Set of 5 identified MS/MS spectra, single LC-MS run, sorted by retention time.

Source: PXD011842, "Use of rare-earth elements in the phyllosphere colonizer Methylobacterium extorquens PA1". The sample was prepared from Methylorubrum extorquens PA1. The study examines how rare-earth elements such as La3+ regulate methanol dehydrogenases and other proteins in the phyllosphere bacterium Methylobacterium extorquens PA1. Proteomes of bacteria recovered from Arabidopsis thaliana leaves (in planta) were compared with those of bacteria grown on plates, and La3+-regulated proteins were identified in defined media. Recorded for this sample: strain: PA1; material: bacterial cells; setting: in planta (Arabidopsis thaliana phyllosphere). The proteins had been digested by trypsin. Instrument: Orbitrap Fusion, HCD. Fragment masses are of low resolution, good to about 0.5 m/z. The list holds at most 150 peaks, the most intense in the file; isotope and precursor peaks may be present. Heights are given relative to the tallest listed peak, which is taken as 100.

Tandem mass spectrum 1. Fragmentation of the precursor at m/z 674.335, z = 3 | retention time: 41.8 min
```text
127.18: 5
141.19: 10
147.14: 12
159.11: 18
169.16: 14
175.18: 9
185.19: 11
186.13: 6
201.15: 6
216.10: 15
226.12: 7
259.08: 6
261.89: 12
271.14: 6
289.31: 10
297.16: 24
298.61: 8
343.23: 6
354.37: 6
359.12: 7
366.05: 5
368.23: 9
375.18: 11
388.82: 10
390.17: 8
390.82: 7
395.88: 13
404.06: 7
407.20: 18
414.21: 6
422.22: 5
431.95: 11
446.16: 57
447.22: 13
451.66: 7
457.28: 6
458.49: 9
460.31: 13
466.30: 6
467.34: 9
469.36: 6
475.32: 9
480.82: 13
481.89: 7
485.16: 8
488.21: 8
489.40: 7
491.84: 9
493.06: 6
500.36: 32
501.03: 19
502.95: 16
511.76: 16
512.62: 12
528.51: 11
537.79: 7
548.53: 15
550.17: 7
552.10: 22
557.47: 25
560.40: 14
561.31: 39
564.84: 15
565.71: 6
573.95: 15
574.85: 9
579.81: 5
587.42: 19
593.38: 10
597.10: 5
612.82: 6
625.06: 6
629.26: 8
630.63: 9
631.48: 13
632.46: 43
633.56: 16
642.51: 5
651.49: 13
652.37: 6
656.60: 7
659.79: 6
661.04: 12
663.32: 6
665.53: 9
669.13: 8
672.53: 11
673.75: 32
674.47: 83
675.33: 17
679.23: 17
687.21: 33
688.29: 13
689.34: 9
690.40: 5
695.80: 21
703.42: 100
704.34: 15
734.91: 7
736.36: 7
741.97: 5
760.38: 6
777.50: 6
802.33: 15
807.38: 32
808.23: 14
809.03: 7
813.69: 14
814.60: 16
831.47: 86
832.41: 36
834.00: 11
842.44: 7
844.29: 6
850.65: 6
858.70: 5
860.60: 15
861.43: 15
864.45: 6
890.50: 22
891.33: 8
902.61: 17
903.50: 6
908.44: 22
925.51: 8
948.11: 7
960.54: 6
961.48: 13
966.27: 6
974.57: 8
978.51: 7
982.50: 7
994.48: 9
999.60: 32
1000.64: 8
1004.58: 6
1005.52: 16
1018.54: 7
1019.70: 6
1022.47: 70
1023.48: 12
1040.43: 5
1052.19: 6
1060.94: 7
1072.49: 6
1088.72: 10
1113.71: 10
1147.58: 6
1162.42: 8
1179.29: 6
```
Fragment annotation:
* 703.42 = y7+
* 831.47 = y8+
* 1022.47 = b9+
* 446.16 = y4+
* 632.46 = y6+
* 561.31 = y5+
* 832.41 = y8+ isotope
* 807.38 = b7+
* 500.36 = y10++
* 999.60 = y10+
* 557.47 = y11++
* 908.44 = b8+
* 695.80 = b13++
* 633.56 = y6+ isotope
* 511.76 = b9++
* 704.34 = y7+ isotope
* 808.23 = b7+ isotope
* 560.40 = b10++
* 447.22 = y4+ isotope
* 1023.48 = b9+ isotope
* 175.18 = y1+
* 1000.64 = y10+ isotope
* 736.36 = b6+
* 659.79 = b12++
Rank 1: YREVMGATNPAQAADGTIR, probability 99%
Bonds covered: 11 of 18
Precursor neutral mass: 2019.983 Da

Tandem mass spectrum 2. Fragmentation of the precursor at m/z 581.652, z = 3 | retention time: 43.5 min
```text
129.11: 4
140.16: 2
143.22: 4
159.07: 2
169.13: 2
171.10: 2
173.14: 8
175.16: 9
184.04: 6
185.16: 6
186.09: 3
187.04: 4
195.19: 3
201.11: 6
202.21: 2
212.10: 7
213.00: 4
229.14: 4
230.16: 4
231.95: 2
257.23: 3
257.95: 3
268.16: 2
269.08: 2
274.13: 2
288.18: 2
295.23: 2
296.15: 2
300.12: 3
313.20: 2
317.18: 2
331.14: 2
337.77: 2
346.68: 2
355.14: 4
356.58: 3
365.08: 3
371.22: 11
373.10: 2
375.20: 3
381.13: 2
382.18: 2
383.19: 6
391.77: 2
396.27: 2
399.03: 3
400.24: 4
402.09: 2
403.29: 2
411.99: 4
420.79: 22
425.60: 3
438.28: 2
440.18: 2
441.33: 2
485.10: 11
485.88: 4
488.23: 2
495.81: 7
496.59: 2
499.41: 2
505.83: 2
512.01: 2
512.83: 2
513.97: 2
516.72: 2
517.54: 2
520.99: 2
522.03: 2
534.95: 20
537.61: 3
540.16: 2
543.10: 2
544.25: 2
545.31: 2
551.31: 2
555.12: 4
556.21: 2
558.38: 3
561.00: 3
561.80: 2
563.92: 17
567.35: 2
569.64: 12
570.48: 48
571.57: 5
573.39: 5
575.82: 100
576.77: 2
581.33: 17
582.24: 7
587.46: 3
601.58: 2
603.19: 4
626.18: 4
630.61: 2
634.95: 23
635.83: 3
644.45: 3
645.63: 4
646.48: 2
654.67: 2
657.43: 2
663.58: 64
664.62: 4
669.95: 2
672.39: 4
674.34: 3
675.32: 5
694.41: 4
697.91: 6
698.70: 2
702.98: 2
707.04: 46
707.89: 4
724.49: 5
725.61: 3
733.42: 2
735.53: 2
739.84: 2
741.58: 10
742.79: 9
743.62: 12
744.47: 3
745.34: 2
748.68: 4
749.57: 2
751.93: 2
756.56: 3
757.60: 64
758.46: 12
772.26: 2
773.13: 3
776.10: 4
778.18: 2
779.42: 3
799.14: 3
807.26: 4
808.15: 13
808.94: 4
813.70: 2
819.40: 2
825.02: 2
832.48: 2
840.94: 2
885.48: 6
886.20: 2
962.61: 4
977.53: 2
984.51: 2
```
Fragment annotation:
* 575.82 = precursor-H2O+++
* 757.60 = y14++
* 663.58 = y12++
* 570.48 = y10++
* 707.04 = y13++ or b14++
* 634.95 = y11++
* 420.79 = y7++
* 534.95 = y9++
* 808.15 = y15++
* 371.22 = y6++
* 485.10 = y8++
* 741.58 = y6+
* 175.16 = y1+
* 675.32 = b7+
* 230.16 = b2+
* 644.45 = y5+
* 545.31 = y4+
Rank 1: QTTSGEAVEVPVTLRR, probability 99%
Bonds covered: 12 of 15
Precursor neutral mass: 1741.934 Da

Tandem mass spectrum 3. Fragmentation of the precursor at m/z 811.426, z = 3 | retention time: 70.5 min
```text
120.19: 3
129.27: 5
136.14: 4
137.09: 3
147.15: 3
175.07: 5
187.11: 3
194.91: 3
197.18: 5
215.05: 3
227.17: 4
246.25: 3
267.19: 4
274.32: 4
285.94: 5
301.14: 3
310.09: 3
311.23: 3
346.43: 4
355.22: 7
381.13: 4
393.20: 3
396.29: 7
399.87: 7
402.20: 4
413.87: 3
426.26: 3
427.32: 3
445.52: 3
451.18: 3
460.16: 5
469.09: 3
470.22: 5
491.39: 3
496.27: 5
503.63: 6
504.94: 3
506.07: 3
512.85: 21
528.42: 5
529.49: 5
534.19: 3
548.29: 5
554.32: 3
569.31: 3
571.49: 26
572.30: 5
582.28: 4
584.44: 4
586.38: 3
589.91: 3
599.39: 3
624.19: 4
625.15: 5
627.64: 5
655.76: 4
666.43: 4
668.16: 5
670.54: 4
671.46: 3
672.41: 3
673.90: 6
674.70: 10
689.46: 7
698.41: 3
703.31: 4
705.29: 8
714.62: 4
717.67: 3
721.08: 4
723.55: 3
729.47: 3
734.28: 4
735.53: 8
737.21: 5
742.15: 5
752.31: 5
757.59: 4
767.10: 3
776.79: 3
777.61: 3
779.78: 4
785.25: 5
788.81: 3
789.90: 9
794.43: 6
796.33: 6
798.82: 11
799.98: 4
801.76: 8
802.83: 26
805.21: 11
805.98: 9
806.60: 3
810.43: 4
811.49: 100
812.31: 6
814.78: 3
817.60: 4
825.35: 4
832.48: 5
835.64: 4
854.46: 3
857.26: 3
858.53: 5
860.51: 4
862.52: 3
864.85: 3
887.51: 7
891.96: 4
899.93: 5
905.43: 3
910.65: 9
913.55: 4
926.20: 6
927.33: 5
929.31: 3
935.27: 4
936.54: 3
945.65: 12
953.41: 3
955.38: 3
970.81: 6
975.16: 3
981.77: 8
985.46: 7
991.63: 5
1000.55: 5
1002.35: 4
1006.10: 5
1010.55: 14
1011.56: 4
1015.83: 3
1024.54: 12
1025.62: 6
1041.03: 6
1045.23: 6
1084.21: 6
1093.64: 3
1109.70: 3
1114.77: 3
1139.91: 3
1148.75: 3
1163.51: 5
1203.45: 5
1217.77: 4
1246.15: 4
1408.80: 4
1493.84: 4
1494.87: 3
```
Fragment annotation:
* 571.49 = y5+
* 512.85 = b10++ or y9++
* 1024.54 = b10+ or y9+
* 798.82 = y7+
* 789.90 = y15++
* 572.30 = y5+ isotope
* 175.07 = y1+
* 1000.55 = y19++
* 799.98 = y7+ isotope
* 670.54 = y6+
* 953.41 = b9+
* 854.46 = b8+
Rank 1: METAGHNLVALGVDPEQVPVVTR, probability 99%
Bonds covered: 7 of 22
Precursor neutral mass: 2431.256 Da

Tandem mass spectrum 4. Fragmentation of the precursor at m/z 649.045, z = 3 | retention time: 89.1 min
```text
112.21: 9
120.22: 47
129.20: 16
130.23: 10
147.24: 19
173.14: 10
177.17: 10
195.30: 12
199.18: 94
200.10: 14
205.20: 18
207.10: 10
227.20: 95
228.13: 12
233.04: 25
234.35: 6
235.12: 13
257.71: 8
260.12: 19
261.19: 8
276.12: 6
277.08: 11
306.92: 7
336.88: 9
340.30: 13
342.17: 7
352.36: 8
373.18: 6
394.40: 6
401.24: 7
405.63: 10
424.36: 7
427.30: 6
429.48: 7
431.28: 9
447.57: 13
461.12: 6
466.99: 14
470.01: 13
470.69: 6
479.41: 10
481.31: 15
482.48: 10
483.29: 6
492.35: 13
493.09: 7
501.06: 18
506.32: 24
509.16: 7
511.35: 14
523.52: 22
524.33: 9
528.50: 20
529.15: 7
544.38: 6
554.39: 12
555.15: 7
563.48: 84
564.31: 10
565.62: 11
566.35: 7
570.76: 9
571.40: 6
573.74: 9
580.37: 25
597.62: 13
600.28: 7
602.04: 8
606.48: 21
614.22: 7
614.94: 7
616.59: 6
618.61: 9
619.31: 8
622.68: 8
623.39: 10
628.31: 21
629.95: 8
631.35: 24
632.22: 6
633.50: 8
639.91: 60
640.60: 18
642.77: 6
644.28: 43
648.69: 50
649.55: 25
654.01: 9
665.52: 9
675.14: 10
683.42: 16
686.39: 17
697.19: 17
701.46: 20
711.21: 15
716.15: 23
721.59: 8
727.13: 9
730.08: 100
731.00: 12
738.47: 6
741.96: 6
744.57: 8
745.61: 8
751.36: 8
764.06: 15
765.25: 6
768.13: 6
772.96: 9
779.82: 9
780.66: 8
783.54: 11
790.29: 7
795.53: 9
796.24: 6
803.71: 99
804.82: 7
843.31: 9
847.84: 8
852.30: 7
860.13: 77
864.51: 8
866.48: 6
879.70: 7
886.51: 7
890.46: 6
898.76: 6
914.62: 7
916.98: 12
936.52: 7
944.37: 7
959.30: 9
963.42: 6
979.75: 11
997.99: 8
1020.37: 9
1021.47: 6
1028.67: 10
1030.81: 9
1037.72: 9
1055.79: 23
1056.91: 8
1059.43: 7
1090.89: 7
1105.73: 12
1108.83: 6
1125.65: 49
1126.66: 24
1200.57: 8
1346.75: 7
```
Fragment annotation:
* 730.08 = y13++
* 803.71 = y14++
* 227.20 = b2+
* 199.18 = a2+
* 563.48 = y10++
* 860.13 = y15++
* 1125.65 = y10+
* 120.22 = imm(F)
* 1126.66 = y10+ isotope
* 701.46 = y12++
* 147.24 = y1+
* 260.12 = y2+
* 340.30 = b3+
* 1028.67 = y9+
* 665.52 = b12++
* 744.57 = y6+
* 914.62 = y8+
* 544.38 = b5+
Rank 1: ILLFGFEPNGLKDQLLK, probability 99%
Bonds covered: 11 of 16
Precursor neutral mass: 1944.113 Da

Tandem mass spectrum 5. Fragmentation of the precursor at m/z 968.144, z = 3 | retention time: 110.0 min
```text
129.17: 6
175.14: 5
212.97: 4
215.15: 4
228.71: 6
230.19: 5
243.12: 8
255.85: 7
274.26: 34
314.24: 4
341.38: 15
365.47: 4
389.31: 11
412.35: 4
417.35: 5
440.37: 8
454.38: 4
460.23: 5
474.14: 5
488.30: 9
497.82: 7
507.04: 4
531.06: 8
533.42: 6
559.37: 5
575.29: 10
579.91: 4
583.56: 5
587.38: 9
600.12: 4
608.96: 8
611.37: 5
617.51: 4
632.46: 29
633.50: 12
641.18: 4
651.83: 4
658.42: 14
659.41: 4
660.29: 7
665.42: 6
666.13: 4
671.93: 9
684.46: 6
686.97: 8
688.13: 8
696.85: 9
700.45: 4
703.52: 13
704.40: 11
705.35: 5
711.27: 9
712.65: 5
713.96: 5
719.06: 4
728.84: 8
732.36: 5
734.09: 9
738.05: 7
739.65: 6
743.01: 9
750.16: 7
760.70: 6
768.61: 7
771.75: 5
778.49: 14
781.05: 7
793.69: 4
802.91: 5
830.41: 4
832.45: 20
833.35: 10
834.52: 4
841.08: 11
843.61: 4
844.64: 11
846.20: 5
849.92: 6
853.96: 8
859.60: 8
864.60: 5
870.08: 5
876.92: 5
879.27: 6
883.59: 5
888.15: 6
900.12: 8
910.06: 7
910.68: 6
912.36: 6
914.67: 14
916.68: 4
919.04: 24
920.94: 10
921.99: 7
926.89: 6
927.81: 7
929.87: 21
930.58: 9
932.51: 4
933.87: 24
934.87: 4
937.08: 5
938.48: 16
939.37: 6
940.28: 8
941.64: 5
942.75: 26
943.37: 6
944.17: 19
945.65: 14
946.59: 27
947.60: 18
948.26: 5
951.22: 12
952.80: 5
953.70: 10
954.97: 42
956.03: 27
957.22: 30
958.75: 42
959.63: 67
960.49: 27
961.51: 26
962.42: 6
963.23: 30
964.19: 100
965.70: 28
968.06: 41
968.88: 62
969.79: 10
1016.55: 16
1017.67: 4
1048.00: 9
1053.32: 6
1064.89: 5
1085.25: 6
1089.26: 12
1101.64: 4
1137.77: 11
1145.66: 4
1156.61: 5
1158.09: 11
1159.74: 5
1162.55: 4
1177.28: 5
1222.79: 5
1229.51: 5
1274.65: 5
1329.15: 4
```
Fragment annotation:
* 958.75 = y19-H2O++
* 274.26 = y2+
* 632.46 = y6+
* 832.45 = y8+
* 944.17 = b19++
* 1016.55 = y10+
* 778.49 = b16-H2O++
* 658.42 = b7+
* 945.65 = y9+
* 703.52 = y7+
* 633.50 = y6+ isotope
* 389.31 = y3+
* 833.35 = y8+ isotope
* 575.29 = y5+
* 587.38 = b6+
* 608.96 = y12++
* 440.37 = b5+
* 175.14 = y1+
* 659.41 = b7+ isotope
* 1017.67 = y10+ isotope
Rank 1: VGVIAFAPDVADADTMLEAAIEAGADDVR, probability 99%
Bonds covered: 13 of 28
Precursor neutral mass: 2901.410 Da